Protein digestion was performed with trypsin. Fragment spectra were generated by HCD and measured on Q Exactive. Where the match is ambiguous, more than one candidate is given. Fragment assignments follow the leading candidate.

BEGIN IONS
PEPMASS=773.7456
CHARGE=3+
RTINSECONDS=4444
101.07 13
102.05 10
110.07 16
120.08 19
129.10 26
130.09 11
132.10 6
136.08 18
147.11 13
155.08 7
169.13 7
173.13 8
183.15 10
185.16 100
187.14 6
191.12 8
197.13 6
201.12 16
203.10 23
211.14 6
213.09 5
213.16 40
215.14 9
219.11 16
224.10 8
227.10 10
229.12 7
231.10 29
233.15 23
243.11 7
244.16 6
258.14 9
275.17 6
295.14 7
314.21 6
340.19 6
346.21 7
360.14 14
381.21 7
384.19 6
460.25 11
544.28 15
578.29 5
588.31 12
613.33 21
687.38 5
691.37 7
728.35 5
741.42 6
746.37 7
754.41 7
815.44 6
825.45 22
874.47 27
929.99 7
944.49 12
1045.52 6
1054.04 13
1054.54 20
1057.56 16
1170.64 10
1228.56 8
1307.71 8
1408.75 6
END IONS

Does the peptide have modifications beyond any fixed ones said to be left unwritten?
No, there is none to report.

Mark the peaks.
y1 +K	147.11
y2 +Q	275.17
y3 +A	346.21
y4 +N	460.25
y5 +Q	588.31
y6 +V	687.38
y7 +Q	815.44
y8 +E	944.49
y9 +L	1057.56
y10 +L	1170.64
y11 +H	1307.71
y12 +T	1408.75
y15^2 +PEL	874.47
y18^2 +TEE	1054.04
b2 +LV	213.16
b3 +T	314.21
y1-H2O	129.10
y1-NH3	130.09
y2-NH3	258.14
y16-H2O^2	929.99
y18-NH3^2	1045.52
a2	185.16
internal VT-CO	173.13
internal LT-CO	187.14
internal LT-H2O	197.13
internal VT	201.12
internal TE-CO	203.10
internal TE-H2O	213.09
internal LT	215.14
internal EP	227.10
internal TE	231.10
internal QN	243.11
internal PEL	340.19
internal TEE	360.14
internal PELTH	578.29
internal PELTHL	691.37
imm(Q)	101.07
imm(E)	102.05
imm(H)	110.07
y18^2 iso1	1054.54

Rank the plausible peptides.
LVTEEPELTHLLEQVQNAQK (confident)

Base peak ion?
Ion a2 is the peak at m/z 185.16: the first 2 residues (LV), charge 1+, minus CO.

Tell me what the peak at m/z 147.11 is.
m/z 147.11 is labelled y1, which refers to the last residue (K), charge 1+.

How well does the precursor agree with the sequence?
Computed m/z 773.7445, giving +1.4 ppm error.

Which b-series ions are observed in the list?
b2 and b3.